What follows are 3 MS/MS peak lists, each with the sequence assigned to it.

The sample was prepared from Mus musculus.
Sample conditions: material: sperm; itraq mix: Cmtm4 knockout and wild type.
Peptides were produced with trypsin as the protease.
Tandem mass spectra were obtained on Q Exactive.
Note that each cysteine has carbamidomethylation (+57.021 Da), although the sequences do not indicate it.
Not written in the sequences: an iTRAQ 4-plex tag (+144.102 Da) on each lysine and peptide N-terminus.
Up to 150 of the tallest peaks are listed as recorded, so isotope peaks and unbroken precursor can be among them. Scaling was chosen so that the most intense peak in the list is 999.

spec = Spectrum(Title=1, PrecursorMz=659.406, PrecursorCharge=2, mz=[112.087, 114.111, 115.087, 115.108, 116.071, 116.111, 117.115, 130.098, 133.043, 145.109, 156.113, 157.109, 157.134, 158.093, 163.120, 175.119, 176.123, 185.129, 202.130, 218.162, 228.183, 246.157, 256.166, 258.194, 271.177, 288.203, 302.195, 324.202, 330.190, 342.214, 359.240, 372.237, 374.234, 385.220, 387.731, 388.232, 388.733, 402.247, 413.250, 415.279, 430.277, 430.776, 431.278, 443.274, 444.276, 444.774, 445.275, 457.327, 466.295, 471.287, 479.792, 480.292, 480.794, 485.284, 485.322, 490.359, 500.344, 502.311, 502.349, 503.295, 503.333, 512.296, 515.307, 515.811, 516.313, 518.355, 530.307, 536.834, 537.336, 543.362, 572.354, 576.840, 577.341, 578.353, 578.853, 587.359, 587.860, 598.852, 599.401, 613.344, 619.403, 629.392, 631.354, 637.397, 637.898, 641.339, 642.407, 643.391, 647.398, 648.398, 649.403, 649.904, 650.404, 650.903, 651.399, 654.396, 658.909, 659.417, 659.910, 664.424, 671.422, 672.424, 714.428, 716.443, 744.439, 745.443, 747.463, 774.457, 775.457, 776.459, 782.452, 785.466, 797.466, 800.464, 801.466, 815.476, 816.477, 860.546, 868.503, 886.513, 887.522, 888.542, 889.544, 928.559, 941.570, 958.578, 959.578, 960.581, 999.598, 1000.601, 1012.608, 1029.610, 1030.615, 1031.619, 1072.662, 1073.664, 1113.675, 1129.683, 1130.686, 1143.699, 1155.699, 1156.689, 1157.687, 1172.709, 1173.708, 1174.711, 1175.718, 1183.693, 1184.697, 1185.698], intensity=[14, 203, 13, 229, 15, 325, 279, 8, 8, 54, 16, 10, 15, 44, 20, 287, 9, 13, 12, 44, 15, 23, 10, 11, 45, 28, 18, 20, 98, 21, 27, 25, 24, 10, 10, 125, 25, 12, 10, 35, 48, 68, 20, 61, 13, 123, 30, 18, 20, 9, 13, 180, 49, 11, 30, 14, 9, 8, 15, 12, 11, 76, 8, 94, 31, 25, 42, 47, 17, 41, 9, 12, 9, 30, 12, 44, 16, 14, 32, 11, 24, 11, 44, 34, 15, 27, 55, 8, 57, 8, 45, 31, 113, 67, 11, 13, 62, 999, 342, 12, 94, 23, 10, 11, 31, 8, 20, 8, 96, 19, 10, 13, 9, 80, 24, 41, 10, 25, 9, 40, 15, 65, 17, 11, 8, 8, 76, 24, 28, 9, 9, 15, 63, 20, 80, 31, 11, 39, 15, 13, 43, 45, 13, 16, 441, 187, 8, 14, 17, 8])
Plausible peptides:
  TKEQLAALR | very high
Bonds covered: 8 of 8
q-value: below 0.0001
From protein: ATPase inhibitor, mitochondrial (Atp5if1, O35143)
Residues: 63-71
Residues whose order the peaks leave open: none
Fragment ions: y1 175.119; y2 288.203; y3 359.240; y4 430.277; y5 543.362; y6 671.422; y7 800.464; y8 1072.662; y8^2+ 536.834; b1 246.157; b2 518.355; b3 647.398; b4 775.457; b4^2+ 388.232; b5 888.542; b5^2+ 444.774; b6 959.578; b6^2+ 480.292; b7 1030.615; b7^2+ 515.811; b8 1143.699; b8^2+ 572.354; y1-H2O 157.109; y1-NH3 158.093; y2-NH3 271.177; y3-NH3 342.214; y4-NH3 413.250; y6-NH3 654.396; y7-H2O 782.452; b2-H2O 500.344; b3-H2O 629.392; b6-H2O 941.570; b6-H2O^2+ 471.287; b7-H2O 1012.608; a1 218.162; a2 490.359; a3 619.403; a4 747.463; a5 860.546; p-H2O^2+ 650.404; internal LA-CO 157.134; internal LA 185.129; internal LAA 256.166; internal KE 402.247; internal KEQ-H2O 512.296; internal KEQ 530.307; internal KEQL 643.391; immonium R-NH3 112.087; intact tag 145.109; tag reporter 114.111; tag reporter 115.108; tag reporter 116.111; tag reporter 117.115; y1 M+1 176.123; b4^2+ M+1 388.733; y4 M+1 431.278; b5^2+ M+1 445.275; b6^2+ M+1 480.794; b7^2+ M+1 516.313; y8^2+ M+1 537.336; b3 M+1 648.398; p-H2O^2+ M+1 650.903; p-H2O^2+ M+2 651.399; y6 M+1 672.424; b4 M+1 776.459; y7 M+1 801.466; b5 M+1 889.544; b6 M+1 960.581; b7 M+1 1031.619; y8 M+1 1073.664

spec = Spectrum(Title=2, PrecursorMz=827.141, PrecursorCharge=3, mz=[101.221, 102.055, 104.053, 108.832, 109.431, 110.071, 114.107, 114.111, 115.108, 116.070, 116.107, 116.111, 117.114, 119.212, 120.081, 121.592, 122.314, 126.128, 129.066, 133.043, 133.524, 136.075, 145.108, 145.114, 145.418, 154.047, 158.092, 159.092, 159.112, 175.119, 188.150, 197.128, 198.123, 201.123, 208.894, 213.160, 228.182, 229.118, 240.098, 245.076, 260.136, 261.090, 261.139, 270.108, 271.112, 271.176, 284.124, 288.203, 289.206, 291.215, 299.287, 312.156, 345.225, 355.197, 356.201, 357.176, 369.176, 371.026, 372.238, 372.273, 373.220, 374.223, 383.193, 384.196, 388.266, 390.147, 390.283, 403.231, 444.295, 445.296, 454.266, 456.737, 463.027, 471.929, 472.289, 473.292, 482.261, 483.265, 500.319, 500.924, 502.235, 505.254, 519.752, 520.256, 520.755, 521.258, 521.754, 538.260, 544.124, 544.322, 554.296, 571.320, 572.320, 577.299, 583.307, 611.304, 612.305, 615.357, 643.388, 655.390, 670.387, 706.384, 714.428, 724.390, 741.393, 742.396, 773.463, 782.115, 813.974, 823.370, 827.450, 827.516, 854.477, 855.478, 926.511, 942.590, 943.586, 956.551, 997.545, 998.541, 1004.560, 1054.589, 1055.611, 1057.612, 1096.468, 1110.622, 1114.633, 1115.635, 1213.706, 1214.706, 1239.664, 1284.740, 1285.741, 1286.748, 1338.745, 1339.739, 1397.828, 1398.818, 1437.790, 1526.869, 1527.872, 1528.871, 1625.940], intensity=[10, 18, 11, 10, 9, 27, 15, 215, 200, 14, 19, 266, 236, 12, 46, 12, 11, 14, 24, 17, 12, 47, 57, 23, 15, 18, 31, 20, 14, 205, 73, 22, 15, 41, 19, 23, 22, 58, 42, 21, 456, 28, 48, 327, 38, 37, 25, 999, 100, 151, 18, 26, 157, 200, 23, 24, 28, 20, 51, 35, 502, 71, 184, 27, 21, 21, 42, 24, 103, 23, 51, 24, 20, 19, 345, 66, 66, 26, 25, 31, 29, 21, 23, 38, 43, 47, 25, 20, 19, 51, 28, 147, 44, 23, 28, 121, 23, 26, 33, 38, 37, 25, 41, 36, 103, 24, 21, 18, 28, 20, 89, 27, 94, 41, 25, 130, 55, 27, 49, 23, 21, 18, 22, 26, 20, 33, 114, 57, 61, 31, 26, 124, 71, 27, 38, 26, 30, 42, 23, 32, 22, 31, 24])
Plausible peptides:
  DIVPGDIVEIAVGDKVPADIR | very high
Bonds covered: 17 of 20
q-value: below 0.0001
From protein: Sarcoplasmic/endoplasmic reticulum calcium ATPase 2 (Atp2a2, O55143)
Residues: 144-164
Residues whose order the peaks leave open: P4-D6, P17-A18
Fragment ions: y1 175.119; y2 288.203; y3 403.231; y5 571.320; y6 670.387; y7 942.590; y8 1057.612; y9 1114.633; y10 1213.706; y11 1284.740; y12 1397.828; y13 1526.869; y14 1625.940; y18^2+ 1004.560; b1 260.136; b2 373.220; b3 472.289; b6 741.393; b7 854.477; y1-NH3 158.092; y2-NH3 271.176; y5-NH3 554.296; a2 345.225; a3 444.295; internal VP 197.128; internal DI-CO 201.123; internal IV 213.160; internal DI 229.118; internal PGD 270.108; internal PAD 284.124; internal VPGD 369.176; internal KV 372.273; internal PGDI 383.193; internal PGDIV 482.261; internal VGDK 544.322; internal PGDIVE 611.304; immonium E 102.055; intact tag 145.108; tag reporter 114.107; tag reporter 114.111; tag reporter 115.108; tag reporter 116.107; tag reporter 116.111; tag reporter 117.114; b1 M+1 261.139; internal PGD M+1 271.112; y2 M+1 289.206; b2 M+1 374.223; internal PGDI M+1 384.196; a3 M+1 445.296; b3 M+1 473.292; internal PGDIV M+1 483.265; y5 M+1 572.320; internal PGDIVE M+1 612.305; b6 M+1 742.396; b7 M+1 855.478; y7 M+1 943.586; y9 M+1 1115.635; y10 M+1 1214.706; y11 M+1 1285.741; y11 M+2 1286.748; y13 M+1 1527.872; y13 M+2 1528.871

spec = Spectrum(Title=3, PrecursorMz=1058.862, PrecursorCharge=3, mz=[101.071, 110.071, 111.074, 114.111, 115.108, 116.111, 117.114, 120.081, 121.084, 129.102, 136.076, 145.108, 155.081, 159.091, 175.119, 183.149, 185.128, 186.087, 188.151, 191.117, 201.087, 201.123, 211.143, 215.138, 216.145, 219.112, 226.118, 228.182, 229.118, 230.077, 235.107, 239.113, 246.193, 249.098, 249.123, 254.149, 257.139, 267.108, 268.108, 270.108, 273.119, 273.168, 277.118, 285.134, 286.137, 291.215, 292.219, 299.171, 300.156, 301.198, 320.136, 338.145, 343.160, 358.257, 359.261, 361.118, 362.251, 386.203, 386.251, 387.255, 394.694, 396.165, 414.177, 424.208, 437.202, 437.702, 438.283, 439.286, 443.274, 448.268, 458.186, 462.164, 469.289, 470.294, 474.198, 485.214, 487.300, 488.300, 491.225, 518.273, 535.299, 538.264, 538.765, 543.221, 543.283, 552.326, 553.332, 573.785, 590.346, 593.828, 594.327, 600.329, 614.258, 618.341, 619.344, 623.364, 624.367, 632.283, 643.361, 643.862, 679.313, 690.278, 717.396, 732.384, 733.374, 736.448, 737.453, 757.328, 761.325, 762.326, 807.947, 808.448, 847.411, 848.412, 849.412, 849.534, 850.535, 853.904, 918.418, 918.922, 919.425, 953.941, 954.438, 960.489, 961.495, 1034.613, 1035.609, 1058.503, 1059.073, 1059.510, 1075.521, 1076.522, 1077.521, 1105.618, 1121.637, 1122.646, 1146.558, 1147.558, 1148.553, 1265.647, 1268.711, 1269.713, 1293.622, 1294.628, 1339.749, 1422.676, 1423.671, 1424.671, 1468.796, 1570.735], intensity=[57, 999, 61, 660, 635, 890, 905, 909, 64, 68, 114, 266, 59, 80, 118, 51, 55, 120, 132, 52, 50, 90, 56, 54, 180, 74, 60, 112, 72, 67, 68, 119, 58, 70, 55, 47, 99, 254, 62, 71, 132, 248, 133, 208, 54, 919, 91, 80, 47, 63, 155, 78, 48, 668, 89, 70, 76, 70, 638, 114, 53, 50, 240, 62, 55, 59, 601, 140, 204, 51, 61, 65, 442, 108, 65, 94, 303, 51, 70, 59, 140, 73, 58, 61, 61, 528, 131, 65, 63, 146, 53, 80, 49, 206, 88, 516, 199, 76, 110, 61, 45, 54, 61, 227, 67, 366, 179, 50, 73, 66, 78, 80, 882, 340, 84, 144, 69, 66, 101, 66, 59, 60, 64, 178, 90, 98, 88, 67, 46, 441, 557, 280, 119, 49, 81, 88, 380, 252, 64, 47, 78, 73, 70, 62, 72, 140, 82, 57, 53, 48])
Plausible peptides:
  AGLTMNDIDAFEFHEAFSGQILANFK | very high
Bonds covered: 23 of 25
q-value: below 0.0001
From protein: Trifunctional enzyme subunit beta, mitochondrial (Hadhb, Q99JY0)
Residues: 367-392
Residues whose order the peaks leave open: F13-H14, G19-Q20
Fragment ions: y1 291.215; y2 438.283; y3 552.326; y4 623.364; y5 736.448; y6 849.534; y8 1034.613; y9 1121.637; y10 1268.711; y11 1339.749; y12 1468.796; b1 216.145; b2 273.168; b3 386.251; b4 487.300; b5 618.341; b6 732.384; b7 847.411; b8 960.489; b9 1075.521; b10 1146.558; b11 1293.622; b12 1422.676; b14^2+ 853.904; b15^2+ 918.418; b16^2+ 953.941; y3-NH3 535.299; b4-H2O 469.289; b5-H2O 600.329; a1 188.151; a3 358.257; a5 590.346; internal LA 185.128; internal GQ 186.087; internal AF-CO 191.117; internal EA 201.087; internal DI-CO 201.123; internal LT 215.138; internal AF 219.112; internal DI 229.118; internal ND 230.077; internal FS 235.107; internal HE-CO 239.113; internal HE-H2O 249.098; internal FE-CO 249.123; internal FH-CO 257.139; internal HE 267.108; internal SGQ 273.119; internal FE 277.118; internal FH 285.134; internal GQI 299.171; internal IDA 300.156; internal HEA-H2O 320.136; internal HEA 338.145; internal NDI 343.160; internal MND 361.118; internal SGQI 386.203; internal EFH-H2O 396.165; internal EFH 414.177; internal NDID 458.186; internal TMND 462.164; internal MNDI 474.198; internal FHEA 485.214; internal EFHE 543.221; immonium Q 101.071; immonium H 110.071; immonium F 120.081; intact tag 145.108; tag reporter 114.111; tag reporter 115.108; tag reporter 116.111; tag reporter 117.114; immonium H M+1 111.074; immonium F M+1 121.084; internal FH M+1 286.137; y1 M+1 292.219; a3 M+1 359.261; b3 M+1 387.255; y2 M+1 439.286; b4-H2O M+1 470.294; b4 M+1 488.300; y3 M+1 553.332; b5 M+1 619.344; y4 M+1 624.367; y5 M+1 737.453; b7 M+1 848.412; b7 M+2 849.412; y6 M+1 850.535; b15^2+ M+1 918.922; b15^2+ M+2 919.425; b16^2+ M+1 954.438; b8 M+1 961.495; y8 M+1 1035.609; b9 M+1 1076.522; b9 M+2 1077.521; y9 M+1 1122.646; b10 M+1 1147.558; b10 M+2 1148.553; y10 M+1 1269.713; b11 M+1 1294.628; b12 M+1 1423.671; b12 M+2 1424.671